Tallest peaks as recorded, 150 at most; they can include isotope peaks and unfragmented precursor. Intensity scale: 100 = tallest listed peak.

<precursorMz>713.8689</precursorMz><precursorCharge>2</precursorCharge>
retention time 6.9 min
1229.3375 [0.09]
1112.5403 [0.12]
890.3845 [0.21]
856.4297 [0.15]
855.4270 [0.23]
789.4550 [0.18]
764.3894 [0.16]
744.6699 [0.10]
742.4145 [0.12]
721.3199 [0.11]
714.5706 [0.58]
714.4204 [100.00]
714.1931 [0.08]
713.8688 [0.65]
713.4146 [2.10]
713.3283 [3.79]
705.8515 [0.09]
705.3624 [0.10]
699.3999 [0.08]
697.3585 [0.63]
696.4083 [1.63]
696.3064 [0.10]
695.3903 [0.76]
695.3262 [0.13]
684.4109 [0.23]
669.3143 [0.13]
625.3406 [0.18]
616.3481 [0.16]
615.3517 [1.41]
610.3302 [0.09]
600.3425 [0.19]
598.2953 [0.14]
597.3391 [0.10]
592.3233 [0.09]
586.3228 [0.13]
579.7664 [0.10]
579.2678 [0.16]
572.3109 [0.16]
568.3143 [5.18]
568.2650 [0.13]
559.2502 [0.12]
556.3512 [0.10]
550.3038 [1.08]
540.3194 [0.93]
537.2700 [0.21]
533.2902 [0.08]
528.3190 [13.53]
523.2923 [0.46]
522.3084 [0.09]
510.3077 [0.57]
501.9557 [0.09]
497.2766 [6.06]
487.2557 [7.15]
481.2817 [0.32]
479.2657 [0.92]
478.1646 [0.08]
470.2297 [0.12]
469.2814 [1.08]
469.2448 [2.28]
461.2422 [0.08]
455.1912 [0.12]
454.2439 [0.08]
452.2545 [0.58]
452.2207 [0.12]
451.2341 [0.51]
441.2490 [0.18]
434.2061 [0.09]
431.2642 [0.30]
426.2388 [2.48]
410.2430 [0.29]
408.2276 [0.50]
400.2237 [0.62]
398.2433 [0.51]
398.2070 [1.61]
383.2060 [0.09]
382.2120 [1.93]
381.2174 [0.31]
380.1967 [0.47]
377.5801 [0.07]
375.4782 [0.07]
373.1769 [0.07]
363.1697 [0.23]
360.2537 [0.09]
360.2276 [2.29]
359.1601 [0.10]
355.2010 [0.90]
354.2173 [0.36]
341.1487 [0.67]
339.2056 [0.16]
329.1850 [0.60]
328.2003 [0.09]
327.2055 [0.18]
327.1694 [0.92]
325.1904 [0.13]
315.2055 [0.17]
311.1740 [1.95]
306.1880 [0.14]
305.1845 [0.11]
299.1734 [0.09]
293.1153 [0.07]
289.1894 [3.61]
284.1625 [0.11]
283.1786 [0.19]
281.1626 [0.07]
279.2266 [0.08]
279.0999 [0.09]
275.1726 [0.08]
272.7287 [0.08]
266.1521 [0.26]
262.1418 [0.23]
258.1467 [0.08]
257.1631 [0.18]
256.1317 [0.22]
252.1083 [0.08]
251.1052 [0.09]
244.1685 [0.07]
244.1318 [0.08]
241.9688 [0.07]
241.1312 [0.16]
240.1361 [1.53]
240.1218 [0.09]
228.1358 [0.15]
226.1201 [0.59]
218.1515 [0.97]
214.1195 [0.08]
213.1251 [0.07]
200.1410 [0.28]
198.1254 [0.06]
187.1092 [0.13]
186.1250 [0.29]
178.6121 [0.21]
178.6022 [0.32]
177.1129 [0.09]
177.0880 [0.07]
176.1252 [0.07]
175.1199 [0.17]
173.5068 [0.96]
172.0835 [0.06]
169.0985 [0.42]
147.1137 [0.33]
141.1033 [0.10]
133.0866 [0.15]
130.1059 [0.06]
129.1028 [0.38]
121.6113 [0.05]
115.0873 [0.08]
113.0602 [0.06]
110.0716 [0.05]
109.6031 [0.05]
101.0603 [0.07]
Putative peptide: KDEAKPADDAAPAK
Assignment confidence: high, 90%
Modified residues: none
Elemental formula: C60H99N17O23
Calculated mass: 1425.7100 Da
Precursor error: +9.3 ppm
Matched intensity: 2%
Cleavages seen: 7 of 13
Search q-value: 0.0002
From protein: Elongation factor 1-gamma 2 (TEF4, P36008)
Protein's organism: Saccharomyces cerevisiae
Observed mass: 1425.723 Da
Fragment matches: y2 = 218.15 | p 2+ = 713.87 | b2-H2O = 226.12 | y1-H2O = 129.10 | y1 = 147.11 | y2-H2O = 200.14 | b8 = 855.43 | y3 = 315.21 | b5 = 572.31 | b8 M+1 = 856.43 | b11 = 1112.54 | b2 = 244.13 | b3 = 373.18 | y1-H2O M+1 = 130.11

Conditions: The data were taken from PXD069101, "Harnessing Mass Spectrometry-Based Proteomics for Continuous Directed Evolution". Species: Saccharomyces cerevisiae. Recorded for this sample: method: nano C18 LC, Orbitrap Fusion DDA, label-free. Enzyme: trypsin. Fragmentation method: HCD.